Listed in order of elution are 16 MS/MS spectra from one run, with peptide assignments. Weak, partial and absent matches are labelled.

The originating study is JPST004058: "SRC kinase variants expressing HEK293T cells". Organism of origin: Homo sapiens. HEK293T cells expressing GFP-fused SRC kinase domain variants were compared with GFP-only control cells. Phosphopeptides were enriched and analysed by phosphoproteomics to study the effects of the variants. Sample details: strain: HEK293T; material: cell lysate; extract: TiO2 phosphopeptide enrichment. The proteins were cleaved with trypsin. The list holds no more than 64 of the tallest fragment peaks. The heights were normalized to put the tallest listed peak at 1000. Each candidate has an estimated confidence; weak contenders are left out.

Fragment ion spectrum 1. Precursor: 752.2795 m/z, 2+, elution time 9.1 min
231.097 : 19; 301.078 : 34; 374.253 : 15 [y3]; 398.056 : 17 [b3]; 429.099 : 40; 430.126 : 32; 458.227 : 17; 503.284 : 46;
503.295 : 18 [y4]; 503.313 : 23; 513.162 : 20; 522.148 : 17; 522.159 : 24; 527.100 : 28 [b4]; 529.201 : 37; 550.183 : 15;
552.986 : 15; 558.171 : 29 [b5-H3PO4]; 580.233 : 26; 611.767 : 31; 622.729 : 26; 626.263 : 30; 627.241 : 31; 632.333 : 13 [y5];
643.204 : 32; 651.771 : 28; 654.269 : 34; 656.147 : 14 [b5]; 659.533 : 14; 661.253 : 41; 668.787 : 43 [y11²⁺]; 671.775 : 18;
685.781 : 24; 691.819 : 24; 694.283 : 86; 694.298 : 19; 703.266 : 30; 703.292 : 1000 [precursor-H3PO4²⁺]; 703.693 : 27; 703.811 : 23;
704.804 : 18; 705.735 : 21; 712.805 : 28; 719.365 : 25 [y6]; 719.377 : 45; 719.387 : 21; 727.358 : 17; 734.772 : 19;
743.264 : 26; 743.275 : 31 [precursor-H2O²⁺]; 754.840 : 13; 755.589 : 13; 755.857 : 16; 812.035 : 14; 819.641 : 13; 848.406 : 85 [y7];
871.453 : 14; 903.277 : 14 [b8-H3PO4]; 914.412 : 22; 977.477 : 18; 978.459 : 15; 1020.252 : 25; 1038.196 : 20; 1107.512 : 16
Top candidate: S(ph)DDEEESEEAKR
Certainty: very likely, 90%
Share of listed intensity explained: 51% | Source protein: Elongation factor 1-beta (EEF1B2, P24534)

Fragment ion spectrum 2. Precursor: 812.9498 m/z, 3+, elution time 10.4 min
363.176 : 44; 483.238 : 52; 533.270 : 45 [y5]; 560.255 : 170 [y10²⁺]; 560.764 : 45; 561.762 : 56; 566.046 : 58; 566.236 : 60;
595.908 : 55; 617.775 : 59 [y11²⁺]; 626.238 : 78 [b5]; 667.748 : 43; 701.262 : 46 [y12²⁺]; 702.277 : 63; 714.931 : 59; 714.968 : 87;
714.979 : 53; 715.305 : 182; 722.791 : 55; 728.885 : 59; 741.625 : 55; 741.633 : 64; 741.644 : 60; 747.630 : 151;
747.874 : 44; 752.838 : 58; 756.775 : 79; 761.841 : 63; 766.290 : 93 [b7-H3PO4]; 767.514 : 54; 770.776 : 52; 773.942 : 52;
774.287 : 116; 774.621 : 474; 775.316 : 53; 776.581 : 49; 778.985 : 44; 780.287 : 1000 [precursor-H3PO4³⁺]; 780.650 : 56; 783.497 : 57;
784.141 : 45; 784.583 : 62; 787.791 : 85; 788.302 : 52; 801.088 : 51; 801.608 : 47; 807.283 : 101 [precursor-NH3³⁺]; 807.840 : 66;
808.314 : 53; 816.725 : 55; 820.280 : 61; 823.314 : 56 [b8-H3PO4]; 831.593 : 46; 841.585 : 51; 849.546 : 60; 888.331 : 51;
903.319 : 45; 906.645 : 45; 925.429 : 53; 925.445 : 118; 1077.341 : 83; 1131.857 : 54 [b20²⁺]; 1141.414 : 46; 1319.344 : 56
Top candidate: RQSSS(ph)S(ph)AGDS(ph)DGEREDSAAER
Certainty: long shot, 20%
Close rivals: RQS(ph)SSS(ph)AGDS(ph)DGEREDSAAER (long shot, 20%); RQSS(ph)SS(ph)AGDS(ph)DGEREDSAAER (long shot, 15%); RQSS(ph)S(ph)SAGDS(ph)DGEREDSAAER (long shot, 10%)
The peaks do not settle the modification site.

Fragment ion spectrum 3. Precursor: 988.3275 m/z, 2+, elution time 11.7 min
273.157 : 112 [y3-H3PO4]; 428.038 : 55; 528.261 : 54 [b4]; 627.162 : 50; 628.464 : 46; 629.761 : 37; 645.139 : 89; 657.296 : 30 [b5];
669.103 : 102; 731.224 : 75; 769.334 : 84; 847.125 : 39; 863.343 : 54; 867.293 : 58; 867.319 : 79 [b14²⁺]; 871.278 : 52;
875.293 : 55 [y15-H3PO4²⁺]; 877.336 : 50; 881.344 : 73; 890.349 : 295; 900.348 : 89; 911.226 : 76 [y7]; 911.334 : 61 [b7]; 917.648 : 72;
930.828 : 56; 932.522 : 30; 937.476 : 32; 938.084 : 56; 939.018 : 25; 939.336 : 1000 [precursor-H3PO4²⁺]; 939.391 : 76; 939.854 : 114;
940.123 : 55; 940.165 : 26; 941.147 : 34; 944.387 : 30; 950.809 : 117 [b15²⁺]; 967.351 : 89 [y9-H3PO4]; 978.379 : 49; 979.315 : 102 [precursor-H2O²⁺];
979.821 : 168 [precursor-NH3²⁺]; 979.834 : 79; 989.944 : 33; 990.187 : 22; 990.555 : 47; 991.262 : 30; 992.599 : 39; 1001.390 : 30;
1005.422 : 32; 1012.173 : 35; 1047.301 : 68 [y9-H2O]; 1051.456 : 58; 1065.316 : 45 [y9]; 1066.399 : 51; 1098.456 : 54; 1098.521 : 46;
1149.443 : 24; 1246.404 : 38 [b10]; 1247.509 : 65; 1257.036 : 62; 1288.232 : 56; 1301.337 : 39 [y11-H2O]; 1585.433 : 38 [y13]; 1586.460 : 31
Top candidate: KFDHESS(ph)PGT(ph)DEDKS(ph)G
Certainty: likely, 80%
Close rivals: KFDHES(ph)SPGT(ph)DEDKS(ph)G (long shot, 15%)
The peaks do not settle the modification site.
Source protein: Peptidyl-prolyl cis-trans isomerase G (PPIG, Q13427)

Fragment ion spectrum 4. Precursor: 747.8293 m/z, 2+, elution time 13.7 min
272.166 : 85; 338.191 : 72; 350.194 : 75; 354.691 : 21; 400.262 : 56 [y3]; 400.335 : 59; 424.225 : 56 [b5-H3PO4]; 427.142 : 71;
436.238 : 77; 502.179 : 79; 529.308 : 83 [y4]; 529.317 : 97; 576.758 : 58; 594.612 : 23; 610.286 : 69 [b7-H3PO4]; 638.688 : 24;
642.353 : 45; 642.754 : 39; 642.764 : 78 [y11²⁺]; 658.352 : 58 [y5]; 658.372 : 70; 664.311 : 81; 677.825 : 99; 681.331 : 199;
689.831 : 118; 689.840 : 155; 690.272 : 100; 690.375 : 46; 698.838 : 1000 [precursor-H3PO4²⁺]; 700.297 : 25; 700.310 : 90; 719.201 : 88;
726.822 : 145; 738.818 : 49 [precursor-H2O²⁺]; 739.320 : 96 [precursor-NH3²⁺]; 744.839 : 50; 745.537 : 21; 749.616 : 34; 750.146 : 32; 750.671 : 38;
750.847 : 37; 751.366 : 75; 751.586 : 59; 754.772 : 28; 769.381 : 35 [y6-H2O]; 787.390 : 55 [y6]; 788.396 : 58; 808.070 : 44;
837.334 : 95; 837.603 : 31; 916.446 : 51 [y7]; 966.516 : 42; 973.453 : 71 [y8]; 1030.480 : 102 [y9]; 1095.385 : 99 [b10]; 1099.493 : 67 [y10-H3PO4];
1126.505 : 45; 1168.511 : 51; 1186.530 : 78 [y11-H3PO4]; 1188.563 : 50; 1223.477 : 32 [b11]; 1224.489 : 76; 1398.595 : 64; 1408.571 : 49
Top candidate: PLSS(ph)GGEEEEKPR
Certainty: likely, 65%
Close rivals: PLS(ph)SGGEEEEKPR (long shot, 35%)
The peaks do not settle the modification site.
Source protein: Cell cycle and apoptosis regulator protein 2 (CCAR2, Q8N163)

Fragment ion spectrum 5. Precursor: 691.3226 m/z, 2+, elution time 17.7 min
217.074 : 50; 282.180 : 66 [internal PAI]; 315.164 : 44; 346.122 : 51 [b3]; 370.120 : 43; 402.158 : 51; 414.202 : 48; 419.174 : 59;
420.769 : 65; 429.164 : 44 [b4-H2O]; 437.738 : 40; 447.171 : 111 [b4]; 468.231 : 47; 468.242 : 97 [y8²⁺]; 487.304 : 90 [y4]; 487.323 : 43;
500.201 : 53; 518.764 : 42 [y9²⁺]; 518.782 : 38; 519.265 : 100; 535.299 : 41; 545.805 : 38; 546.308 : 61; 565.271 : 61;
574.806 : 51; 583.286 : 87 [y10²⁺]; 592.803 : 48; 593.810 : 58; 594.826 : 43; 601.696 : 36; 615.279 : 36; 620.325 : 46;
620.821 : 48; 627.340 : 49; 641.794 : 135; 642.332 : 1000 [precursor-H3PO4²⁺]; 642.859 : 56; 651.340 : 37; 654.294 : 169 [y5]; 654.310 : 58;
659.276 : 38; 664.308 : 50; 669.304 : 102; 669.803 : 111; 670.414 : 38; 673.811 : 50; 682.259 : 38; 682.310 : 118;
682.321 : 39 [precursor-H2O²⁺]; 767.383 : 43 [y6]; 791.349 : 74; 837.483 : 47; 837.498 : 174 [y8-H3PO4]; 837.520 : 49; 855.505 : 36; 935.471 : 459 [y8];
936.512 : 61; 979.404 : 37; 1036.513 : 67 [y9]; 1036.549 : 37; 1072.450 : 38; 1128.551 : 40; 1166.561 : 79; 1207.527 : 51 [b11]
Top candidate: SEETPAIS(ph)PSKR
Certainty: very likely, 95%
Close rivals: SEETPAISPS(ph)KR (long shot, 5%)
The peaks do not settle the modification site.
Share of listed intensity explained: 50% | Source protein: Isoform 2 of Deoxyuridine 5'-triphosphate nucleotidohydrolase, mitochondrial (DUT, P33316-2)

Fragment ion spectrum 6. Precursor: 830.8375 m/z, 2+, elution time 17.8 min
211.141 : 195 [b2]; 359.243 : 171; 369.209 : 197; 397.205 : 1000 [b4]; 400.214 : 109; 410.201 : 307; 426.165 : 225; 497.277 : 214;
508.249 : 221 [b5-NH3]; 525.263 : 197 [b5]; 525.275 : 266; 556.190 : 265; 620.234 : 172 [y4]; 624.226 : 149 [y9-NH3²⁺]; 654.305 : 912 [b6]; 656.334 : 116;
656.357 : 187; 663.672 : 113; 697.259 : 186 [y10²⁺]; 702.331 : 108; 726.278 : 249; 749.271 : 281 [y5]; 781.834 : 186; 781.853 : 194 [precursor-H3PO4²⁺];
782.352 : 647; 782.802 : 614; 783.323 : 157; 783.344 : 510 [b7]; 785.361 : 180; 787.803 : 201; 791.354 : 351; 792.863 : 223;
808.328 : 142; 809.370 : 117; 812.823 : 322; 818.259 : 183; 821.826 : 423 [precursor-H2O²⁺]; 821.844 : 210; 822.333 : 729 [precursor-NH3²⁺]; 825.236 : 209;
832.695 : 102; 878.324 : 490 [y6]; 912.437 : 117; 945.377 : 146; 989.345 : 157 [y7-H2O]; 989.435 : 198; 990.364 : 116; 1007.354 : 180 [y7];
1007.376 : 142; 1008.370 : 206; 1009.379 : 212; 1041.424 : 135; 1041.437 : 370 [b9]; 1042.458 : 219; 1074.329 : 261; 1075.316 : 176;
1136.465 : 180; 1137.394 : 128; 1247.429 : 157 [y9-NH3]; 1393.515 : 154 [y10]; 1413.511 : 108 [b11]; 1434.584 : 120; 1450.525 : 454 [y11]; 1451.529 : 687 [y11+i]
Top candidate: PIGEQEEEEY(ph)ETK
Certainty: near certain, 99%
Share of listed intensity explained: 48% | Source protein: E3 ubiquitin-protein ligase HECTD1 (HECTD1, Q9ULT8)

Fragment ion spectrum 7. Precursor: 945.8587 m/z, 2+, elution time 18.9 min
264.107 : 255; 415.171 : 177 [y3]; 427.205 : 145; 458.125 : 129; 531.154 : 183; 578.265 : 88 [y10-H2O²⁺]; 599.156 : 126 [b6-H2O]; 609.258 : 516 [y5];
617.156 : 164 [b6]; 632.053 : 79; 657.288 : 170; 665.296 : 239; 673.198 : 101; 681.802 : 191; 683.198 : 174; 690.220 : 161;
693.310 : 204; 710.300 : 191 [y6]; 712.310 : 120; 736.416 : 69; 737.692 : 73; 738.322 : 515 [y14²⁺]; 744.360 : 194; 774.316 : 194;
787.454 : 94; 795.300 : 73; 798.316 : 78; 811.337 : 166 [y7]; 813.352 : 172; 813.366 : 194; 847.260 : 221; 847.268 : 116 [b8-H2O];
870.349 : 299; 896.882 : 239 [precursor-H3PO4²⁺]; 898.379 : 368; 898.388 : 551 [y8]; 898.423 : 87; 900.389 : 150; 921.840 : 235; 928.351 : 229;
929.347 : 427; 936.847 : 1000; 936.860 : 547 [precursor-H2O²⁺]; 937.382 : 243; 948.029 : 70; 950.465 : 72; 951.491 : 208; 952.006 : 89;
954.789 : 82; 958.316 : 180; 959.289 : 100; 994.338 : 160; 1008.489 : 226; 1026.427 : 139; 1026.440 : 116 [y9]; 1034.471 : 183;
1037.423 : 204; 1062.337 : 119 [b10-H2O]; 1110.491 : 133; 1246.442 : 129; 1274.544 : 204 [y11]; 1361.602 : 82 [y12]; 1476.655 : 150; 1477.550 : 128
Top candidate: Y(ph)GDGGSTFQSTTGHC(cam)VH
Certainty: likely, 80%
Close rivals: YGDGGS(ph)TFQSTTGHC(cam)VH (long shot, 15%)
The peaks do not settle the modification site.
Source protein: Heterogeneous nuclear ribonucleoprotein H (HNRNPH1, P31943)

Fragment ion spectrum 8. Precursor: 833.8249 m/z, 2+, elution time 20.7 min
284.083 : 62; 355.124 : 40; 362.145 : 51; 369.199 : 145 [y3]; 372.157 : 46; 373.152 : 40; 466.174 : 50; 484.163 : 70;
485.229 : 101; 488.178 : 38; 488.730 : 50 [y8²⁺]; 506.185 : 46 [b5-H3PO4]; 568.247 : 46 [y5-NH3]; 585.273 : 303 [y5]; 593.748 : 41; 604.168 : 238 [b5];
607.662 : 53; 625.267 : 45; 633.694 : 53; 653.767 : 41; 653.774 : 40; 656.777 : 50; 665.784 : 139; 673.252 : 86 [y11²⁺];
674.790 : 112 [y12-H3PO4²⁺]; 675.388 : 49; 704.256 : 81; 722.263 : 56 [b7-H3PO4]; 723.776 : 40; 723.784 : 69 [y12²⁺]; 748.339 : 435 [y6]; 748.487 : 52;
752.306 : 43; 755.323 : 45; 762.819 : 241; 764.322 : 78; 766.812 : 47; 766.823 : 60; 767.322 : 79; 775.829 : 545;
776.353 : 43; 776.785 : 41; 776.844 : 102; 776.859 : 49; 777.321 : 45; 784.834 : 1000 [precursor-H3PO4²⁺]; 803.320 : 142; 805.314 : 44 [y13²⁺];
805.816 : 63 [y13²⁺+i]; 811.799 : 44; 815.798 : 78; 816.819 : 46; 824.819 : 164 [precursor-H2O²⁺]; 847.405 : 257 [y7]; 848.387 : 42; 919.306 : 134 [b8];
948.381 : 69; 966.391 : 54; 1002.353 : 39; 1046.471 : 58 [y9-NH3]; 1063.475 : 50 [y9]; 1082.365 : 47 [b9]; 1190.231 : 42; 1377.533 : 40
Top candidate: GYTS(ph)DSEVYTDHGR
Certainty: very likely, 90%
Close rivals: GYT(ph)SDSEVYTDHGR (long shot, 5%)
The peaks do not settle the modification site.
Share of listed intensity explained: 52% | Source protein: Golgi-specific brefeldin A-resistance guanine nucleotide exchange factor 1 (GBF1, Q92538)

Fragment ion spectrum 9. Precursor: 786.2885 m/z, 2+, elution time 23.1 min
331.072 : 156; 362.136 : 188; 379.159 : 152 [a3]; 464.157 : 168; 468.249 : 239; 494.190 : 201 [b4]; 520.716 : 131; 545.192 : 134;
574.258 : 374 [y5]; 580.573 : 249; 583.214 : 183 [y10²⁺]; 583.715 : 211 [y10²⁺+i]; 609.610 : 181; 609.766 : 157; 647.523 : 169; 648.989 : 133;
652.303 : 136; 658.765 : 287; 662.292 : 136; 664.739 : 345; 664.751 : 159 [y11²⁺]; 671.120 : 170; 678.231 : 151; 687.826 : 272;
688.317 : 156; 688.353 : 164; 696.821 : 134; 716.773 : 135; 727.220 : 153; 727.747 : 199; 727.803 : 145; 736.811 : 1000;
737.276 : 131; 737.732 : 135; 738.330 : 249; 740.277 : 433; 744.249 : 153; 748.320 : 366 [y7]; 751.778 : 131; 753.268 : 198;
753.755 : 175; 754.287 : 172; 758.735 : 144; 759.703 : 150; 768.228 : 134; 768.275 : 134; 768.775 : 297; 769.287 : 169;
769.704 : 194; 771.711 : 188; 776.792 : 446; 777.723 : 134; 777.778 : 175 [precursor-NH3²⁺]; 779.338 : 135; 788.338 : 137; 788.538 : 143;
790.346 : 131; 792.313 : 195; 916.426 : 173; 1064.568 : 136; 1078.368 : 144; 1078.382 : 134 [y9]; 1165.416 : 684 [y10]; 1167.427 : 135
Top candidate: ENYSSY(ph)SSFSSPH
Certainty: long shot, 30%
Close rivals: ENYSS(ph)YSSFSSPH (long shot, 20%)
The peaks do not settle the modification site.

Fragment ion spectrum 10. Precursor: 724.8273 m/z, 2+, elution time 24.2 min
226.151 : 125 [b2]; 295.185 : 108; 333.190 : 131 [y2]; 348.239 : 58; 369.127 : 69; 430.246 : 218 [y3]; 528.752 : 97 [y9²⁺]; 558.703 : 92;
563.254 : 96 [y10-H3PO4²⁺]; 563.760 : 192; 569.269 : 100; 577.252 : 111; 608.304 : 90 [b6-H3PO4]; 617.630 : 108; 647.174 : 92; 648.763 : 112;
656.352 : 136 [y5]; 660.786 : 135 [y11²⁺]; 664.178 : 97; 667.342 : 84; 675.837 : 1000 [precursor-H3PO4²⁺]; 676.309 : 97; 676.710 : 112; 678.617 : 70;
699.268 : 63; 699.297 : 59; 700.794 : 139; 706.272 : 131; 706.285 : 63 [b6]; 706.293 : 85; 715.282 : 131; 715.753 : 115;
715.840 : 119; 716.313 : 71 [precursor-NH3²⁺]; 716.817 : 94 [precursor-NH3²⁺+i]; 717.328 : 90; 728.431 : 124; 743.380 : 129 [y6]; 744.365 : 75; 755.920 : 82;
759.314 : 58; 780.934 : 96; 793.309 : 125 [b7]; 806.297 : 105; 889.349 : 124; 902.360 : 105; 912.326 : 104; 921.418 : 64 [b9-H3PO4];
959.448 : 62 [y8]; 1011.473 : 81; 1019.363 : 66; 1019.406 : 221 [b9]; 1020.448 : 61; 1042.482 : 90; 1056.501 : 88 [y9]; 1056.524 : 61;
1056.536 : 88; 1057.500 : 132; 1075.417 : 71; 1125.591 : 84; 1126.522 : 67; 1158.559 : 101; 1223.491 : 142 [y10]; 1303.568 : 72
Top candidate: KPS(ph)PSESPEPWK
Certainty: near certain, 99%
Share of listed intensity explained: 42% | Source protein: Chromosome alignment-maintaining phosphoprotein 1 (CHAMP1, Q96JM3)

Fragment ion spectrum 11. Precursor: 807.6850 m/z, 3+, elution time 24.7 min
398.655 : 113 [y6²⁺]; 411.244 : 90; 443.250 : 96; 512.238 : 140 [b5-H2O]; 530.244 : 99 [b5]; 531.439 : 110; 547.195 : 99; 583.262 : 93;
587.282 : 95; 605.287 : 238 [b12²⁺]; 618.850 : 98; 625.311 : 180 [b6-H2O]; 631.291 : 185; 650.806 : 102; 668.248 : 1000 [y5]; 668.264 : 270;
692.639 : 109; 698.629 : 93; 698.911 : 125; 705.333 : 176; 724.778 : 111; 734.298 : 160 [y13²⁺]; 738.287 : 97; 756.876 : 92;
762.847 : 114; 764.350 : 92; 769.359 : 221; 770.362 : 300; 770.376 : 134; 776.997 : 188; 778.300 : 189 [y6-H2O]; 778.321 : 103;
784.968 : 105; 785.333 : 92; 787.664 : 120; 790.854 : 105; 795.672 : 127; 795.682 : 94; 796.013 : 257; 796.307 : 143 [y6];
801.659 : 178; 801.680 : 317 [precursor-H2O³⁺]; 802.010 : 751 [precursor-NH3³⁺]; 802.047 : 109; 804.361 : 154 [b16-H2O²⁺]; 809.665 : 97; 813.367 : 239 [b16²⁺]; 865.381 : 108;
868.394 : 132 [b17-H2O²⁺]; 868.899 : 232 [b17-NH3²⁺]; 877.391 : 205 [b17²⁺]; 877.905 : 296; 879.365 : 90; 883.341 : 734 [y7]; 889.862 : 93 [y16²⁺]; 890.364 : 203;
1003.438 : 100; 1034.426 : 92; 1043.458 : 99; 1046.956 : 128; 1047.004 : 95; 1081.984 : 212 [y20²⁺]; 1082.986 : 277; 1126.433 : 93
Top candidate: EEASLLSHSPGTSNQSQPC(cam)S(ph)PK
Certainty: very likely, 85%
Share of listed intensity explained: 47% | Source protein: mRNA (2'-O-methyladenosine-N(6)-)-methyltransferase (PCIF1, Q9H4Z3)

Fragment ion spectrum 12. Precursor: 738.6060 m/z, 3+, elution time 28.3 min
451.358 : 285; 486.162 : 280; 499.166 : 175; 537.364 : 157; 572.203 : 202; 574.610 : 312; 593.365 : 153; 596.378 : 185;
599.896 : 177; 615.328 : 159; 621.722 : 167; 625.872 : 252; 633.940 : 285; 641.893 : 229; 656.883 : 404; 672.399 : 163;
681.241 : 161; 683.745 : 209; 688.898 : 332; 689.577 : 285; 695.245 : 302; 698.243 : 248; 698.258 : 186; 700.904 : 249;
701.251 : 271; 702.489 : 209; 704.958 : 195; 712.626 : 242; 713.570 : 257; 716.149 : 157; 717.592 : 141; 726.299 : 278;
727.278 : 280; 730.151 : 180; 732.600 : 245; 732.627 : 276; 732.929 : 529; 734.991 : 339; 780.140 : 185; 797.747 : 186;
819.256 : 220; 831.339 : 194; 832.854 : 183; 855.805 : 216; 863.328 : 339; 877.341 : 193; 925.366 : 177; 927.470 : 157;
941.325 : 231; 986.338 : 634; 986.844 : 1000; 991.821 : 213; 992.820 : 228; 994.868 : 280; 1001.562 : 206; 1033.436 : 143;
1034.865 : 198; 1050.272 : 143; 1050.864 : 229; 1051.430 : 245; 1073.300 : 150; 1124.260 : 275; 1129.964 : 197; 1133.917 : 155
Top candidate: no peptide assigned

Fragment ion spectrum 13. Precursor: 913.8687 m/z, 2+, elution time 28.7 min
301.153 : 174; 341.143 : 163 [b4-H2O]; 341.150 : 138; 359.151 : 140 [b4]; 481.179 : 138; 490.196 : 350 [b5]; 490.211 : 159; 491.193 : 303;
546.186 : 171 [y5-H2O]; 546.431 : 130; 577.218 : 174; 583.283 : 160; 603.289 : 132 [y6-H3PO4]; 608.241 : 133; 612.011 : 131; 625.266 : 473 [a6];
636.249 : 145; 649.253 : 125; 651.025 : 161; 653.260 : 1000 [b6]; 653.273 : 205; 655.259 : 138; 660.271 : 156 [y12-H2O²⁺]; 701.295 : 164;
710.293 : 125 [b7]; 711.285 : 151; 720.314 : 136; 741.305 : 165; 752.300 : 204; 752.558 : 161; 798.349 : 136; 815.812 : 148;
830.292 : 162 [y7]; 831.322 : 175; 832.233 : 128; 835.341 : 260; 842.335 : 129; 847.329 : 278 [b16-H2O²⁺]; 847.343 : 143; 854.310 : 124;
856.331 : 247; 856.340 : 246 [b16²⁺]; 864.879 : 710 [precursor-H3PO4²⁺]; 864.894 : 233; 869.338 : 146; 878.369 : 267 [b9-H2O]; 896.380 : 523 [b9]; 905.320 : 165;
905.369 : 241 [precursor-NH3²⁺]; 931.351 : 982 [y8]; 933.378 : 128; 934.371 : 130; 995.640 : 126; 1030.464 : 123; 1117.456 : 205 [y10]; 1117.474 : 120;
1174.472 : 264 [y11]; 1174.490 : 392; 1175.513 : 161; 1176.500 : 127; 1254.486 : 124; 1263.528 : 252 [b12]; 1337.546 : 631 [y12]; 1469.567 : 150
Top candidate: SAAEMYGSVTEHPS(ph)PSP
Certainty: likely, 80%
Close rivals: SAAEMYGSVTEHPSPS(ph)P (long shot, 20%)
The peaks do not settle the modification site.
Source protein: Heterogeneous nuclear ribonucleoproteins C1/C2 (HNRNPC, P07910)

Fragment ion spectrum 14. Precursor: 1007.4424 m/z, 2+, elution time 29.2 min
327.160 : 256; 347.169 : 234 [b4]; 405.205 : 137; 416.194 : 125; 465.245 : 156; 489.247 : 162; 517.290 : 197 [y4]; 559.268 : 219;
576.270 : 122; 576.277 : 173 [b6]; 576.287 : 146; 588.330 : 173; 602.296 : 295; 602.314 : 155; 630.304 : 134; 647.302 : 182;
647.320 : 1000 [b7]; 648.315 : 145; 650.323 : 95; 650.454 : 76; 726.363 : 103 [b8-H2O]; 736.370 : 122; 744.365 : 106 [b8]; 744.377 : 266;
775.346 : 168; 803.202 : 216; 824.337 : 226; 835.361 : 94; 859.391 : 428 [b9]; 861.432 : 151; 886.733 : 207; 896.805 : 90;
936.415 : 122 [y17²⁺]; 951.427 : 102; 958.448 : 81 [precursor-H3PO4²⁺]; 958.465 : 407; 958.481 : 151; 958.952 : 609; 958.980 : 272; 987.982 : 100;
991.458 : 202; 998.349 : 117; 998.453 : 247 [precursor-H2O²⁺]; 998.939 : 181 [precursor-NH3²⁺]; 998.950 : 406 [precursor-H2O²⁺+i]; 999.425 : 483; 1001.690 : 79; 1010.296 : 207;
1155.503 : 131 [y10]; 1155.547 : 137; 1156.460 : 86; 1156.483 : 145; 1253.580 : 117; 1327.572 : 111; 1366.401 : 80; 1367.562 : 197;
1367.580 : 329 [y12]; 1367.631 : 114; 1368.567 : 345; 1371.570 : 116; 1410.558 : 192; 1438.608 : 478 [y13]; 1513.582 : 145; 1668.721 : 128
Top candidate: AAFGTQAPDPGSTES(ph)LQEK
Certainty: toss-up, 40%
Close rivals: AAFGTQAPDPGS(ph)TESLQEK (long shot, 20%); AAFGTQAPDPGST(ph)ESLQEK (long shot, 15%)
The peaks do not settle the modification site.

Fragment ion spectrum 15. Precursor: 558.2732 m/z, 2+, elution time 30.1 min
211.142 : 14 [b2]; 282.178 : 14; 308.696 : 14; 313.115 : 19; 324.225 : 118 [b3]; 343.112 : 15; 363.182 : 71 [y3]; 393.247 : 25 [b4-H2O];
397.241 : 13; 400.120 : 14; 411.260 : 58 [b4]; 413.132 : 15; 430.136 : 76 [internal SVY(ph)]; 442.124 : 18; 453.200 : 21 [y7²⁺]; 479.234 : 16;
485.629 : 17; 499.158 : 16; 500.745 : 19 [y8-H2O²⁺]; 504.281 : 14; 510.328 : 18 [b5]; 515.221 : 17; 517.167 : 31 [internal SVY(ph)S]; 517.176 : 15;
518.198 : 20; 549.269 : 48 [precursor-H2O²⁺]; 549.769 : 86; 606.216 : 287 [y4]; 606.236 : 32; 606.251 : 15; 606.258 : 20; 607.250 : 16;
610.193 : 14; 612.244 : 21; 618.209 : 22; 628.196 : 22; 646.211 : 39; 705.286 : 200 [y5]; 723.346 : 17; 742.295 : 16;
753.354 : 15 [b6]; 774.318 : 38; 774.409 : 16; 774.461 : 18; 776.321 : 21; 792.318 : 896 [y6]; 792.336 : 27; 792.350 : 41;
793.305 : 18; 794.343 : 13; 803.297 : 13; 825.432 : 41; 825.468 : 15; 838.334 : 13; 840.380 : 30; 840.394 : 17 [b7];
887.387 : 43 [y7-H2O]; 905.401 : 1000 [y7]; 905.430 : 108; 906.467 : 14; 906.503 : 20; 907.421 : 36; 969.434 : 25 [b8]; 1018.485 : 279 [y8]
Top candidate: PLISVY(ph)SEK
Certainty: near certain, 99%
Share of listed intensity explained: 76% | Source protein: Large ribosomal subunit protein uL4 (RPL4, P36578)

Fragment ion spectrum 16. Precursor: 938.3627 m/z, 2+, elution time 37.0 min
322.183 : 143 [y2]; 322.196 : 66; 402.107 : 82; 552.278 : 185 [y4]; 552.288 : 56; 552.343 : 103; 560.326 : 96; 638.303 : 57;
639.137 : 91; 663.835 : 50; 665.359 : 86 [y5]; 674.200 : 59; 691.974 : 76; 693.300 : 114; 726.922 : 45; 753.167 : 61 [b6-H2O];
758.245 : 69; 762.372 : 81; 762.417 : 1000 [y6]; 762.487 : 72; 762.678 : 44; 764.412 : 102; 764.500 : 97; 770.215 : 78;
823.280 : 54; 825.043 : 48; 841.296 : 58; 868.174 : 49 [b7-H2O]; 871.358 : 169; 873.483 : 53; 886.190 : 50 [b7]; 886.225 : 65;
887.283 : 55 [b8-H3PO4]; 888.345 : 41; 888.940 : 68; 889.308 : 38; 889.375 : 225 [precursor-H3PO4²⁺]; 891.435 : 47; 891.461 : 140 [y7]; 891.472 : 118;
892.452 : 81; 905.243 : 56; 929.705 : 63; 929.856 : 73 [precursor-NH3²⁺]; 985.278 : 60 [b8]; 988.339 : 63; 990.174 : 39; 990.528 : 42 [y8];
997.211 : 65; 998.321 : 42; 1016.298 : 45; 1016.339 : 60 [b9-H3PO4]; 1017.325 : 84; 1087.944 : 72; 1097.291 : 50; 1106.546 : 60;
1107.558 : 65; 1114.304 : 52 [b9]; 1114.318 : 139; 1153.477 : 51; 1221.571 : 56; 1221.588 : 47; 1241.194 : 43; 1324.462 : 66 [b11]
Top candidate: EEDS(ph)DDDVEPITEFR
Certainty: very likely, 90%
Share of listed intensity explained: 41% | Source protein: Methylosome subunit pICln (CLNS1A, P54105)